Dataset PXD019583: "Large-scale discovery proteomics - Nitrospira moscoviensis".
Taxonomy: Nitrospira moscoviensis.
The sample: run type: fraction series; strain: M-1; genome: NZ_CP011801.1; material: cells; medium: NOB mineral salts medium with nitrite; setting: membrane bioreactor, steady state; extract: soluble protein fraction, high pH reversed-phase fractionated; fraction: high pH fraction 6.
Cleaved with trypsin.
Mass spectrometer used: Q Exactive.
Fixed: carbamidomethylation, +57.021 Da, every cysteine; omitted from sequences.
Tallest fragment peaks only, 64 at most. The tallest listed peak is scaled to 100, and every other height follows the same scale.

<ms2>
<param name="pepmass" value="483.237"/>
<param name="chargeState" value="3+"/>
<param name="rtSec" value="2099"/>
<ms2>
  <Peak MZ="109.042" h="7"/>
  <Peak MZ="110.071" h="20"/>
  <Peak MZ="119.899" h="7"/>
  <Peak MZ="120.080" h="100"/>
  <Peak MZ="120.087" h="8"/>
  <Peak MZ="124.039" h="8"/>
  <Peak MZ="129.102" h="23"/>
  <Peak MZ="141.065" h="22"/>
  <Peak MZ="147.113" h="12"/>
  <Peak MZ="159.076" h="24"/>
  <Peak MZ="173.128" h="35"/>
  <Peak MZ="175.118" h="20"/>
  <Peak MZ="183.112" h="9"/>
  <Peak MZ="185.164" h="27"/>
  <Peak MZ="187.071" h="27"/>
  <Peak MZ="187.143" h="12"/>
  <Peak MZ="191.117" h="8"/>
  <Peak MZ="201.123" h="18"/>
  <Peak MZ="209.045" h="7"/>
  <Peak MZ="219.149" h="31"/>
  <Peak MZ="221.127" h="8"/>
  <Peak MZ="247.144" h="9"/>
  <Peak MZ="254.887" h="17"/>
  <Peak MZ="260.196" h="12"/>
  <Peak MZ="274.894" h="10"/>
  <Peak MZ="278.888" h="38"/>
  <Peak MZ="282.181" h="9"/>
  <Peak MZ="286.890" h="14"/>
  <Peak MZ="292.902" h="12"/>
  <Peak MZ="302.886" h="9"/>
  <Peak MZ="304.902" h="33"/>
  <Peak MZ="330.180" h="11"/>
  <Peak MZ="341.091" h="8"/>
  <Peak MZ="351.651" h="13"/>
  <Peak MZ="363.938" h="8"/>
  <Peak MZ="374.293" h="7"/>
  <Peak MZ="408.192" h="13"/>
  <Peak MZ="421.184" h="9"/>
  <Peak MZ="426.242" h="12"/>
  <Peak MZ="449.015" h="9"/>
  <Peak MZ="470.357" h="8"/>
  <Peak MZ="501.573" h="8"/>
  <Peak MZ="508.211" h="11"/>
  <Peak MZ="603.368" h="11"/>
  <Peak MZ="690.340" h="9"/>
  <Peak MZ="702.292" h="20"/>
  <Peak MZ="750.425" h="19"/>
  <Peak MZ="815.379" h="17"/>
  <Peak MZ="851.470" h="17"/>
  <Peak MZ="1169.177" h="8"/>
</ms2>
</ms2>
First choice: GEFVTVIGHSGCGK
Confidence: probable
Mods: only the fixed ones
Molecular formula: C62H98N18O20S
Explained intensity: 36%
Bond coverage: 6 of 13
Protein: ABC transporter, ATP-binding protein NrtD (NITMOv2_1273, A0A0K2G9Q5)
Residues: 35-48
Order not fixed by the main ion series: G1-E2, F3-V6, G8-H9, G11-G13
Fragment ions:
imm. H: 110.07
imm. F: 120.08
y1-18: 129.10
y1: 147.11
a2: 159.08
b2: 187.07
y7^2: 351.65
y8^2: 408.19
y4: 421.18
y5: 508.21
y7: 702.29
y8: 815.38